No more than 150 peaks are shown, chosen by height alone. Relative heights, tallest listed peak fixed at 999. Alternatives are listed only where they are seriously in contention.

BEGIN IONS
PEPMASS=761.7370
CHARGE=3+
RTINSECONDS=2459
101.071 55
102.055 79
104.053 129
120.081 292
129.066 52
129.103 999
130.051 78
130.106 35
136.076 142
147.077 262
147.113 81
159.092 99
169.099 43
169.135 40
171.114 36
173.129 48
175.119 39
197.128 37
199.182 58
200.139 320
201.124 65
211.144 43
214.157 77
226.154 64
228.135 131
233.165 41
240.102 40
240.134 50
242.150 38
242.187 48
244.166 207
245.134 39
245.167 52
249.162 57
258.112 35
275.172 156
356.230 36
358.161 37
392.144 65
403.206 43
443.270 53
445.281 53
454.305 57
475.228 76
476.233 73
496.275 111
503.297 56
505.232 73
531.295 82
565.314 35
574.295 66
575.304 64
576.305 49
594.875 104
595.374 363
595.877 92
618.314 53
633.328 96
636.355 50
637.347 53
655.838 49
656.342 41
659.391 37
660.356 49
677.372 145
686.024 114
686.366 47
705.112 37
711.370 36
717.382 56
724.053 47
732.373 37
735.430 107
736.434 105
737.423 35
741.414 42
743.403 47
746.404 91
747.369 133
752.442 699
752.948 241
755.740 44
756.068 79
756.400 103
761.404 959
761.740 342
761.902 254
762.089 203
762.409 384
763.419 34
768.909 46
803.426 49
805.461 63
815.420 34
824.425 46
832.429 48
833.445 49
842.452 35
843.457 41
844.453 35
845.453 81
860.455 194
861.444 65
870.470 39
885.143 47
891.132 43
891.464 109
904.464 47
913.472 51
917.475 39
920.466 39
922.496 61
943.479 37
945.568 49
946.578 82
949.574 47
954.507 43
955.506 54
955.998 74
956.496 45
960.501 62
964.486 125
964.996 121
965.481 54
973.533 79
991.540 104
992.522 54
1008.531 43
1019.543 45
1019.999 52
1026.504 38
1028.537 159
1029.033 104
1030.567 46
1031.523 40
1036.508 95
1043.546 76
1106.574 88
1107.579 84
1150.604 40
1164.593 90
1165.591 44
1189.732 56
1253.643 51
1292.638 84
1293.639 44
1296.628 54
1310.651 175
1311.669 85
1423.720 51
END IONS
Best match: NLKFDELIGFDWKTMGLKQ 99%
Mods: none; Elemental formula: C106H163N25O29S; Theoretical neutral mass: 2282.1769 Da; Precursor error: +5.4 ppm; Explained intensity: 35%; Cleavages seen: 15 of 18; Protein's organism: Methanococcus maripaludis; Residues the ladder does not order: N1-L2, T14-M15, G16-L17
Peak labels:
| m/z | ion |
|---|---|
| 147.077 | y1 |
| 275.172 | y2 |
| 445.281 | y4 |
| 677.372 | y6 |
| 805.461 | y7 |
| 991.540 | y8 |
| 496.275 | y8^2 |
| 1106.574 | y9 |
| 1253.643 | y10 |
| 1310.651 | y11 |
| 655.838 | y11^2 |
| 1423.720 | y12 |
| 768.909 | y13^2 |
| 833.445 | y14^2 |
| 964.486 | y16^2 |
| 1028.537 | y17^2 |
| 686.024 | y17^3 |
| 228.135 | b2 |
| 356.230 | b3 |
| 503.297 | b4 |
| 618.314 | b5 |
| 747.369 | b6 |
| 860.455 | b7 |
| 973.533 | b8 |
| 1030.567 | b9 |
| 1292.638 | b11 |
| 129.066 | y1-H2O |
| 130.051 | y1-NH3 |
| 824.425 | y14-H2O^2 |
| 1019.543 | y17-H2O^2 |
| 1019.999 | y17-NH3^2 |
| 842.452 | b7-H2O |
| 955.506 | b8-H2O |
| 845.453 | b14-H2O^2 |
| 200.139 | a2 |
| 756.068 | precursor-NH3^3 |
| 761.740 | precursor^3 |
| 358.161 | internal DEL |
| 392.144 | internal FDE |
| 505.232 | internal FDEL |
| 101.071 | Q immonium |
| 102.055 | E immonium |
| 104.053 | M immonium |
| 120.081 | F immonium |
| 159.092 | W immonium |
| 656.342 | y11^2 iso1 |
| 756.400 | precursor-NH3^3 iso1 |
| 1029.033 | y17^2 iso1 |
| 1107.579 | y9 iso1 |
| 1293.639 | b11 iso1 |

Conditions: Organisms in this study: Nitratidesulfovibrio vulgaris str. Hildenborough and Methanococcus maripaludis S2. The sample: treatment: monoculture; material: whole cells; medium: CCMA medium, anaerobic, 37 °C; time: stationary phase. The protein sample was treated with trypsin for digestion. The instrument in this experiment was Orbitrap Exploris 480; ions were fragmented by HCD.